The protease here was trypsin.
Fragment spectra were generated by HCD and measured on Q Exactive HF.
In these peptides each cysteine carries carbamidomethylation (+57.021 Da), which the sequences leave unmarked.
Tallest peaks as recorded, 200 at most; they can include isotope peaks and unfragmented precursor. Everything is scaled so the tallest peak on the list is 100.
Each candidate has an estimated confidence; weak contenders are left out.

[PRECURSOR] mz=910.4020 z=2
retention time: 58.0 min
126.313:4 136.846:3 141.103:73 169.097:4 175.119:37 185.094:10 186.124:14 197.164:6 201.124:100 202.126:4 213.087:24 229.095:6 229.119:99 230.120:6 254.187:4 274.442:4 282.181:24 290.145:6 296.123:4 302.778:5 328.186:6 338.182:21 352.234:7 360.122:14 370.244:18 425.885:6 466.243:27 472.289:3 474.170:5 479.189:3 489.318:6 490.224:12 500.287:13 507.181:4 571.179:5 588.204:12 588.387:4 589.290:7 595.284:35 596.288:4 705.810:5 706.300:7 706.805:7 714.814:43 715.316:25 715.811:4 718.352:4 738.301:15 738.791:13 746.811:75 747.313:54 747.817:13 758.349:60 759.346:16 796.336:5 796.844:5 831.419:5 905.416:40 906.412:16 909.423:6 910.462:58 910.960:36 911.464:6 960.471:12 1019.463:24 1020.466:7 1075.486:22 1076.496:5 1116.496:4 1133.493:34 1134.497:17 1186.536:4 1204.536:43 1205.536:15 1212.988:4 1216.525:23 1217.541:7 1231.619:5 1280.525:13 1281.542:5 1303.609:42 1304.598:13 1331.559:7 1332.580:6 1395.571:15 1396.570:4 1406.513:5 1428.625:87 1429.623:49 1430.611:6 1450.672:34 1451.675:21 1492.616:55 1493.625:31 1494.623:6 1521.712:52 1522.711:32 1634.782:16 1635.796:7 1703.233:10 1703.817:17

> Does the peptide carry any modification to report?
Yes; oxidation on M6.

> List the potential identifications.
DLVPDM[+15.9949]NNFYEQYR
Confidence in the match: near certain, 99%

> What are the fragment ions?
y1: 175.119
y2: 338.182
y3: 466.243
y4: 595.284
y5: 758.349
y6: 905.416
y7: 1019.463
y8: 1133.493
y9: 1280.525
y10: 1395.571
y11: 1492.616
y11++: 746.811
y12++: 796.336
b2: 229.119
b3: 328.186
y10-CH4SO: 1331.559
y11-CH4SO: 1428.625
y11-CH4SO++: 714.814
y11-NH3++: 738.301
a2: 201.124
int(PD-CO): 185.094
int(PD): 213.087
int(NN): 229.095
int(PDM[+15.9949]): 360.122
int(PDM[+15.9949]N): 474.170
a2 iso1: 202.126
b2 iso1: 230.120
y4 iso1: 596.288
y11-CH4SO++ iso1: 715.316
y11++ iso1: 747.313
y11++ iso2: 747.817
y5 iso1: 759.346
y12++ iso1: 796.844
y6 iso1: 906.412
y7 iso1: 1020.466
y8 iso1: 1134.497
y10 iso1: 1396.570
y11-CH4SO iso1: 1429.623
y11 iso1: 1493.625
y11 iso2: 1494.623

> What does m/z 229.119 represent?
The ion b2 accounts for m/z 229.119: the first 2 residues (DL), charge 1+.